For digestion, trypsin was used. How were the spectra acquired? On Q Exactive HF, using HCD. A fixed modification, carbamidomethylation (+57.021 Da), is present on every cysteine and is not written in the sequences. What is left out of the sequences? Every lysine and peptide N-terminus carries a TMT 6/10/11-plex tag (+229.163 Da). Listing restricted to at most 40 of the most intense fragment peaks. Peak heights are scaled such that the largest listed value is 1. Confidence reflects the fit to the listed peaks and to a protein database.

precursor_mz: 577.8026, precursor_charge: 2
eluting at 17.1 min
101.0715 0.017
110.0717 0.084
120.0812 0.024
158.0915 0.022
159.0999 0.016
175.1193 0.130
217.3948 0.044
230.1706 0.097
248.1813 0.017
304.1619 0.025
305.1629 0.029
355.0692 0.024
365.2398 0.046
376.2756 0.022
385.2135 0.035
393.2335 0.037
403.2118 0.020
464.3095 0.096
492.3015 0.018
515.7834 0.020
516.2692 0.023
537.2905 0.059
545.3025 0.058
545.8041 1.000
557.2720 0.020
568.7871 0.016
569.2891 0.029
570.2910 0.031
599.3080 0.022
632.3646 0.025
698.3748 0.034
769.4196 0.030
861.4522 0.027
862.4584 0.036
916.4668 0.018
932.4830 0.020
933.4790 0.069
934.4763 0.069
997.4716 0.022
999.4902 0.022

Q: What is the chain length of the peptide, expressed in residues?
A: The peptide has 7 residues.

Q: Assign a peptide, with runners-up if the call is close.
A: YVM(ox)GHFR [98%]

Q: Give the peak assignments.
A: [(110.0717, "immonium H"), (120.0812, "immonium F"), (158.0915, "y1-NH3+"), (175.1193, "y1+"), (230.1706, "intact tag"), (305.1629, "y2-NH3+"), (365.2398, "a1+"), (393.2335, "b1+"), (464.3095, "a2+"), (492.3015, "b2+"), (516.2692, "y4+"), (545.8041, "precursor-CH4SO++"), (568.7871, "precursor-H2O++"), (569.2891, "precursor-NH3++"), (599.3080, "y5-CH4SO+"), (632.3646, "b4-CH4SO+"), (698.3748, "y6-CH4SO+"), (769.4196, "b5-CH4SO+")]

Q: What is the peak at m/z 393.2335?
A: At m/z 393.2335: b1+, corresponding to the first residue (Y), charge 1+.

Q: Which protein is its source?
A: Pro-opiomelanocortin (Pomc, P01194), residues 77 to 83.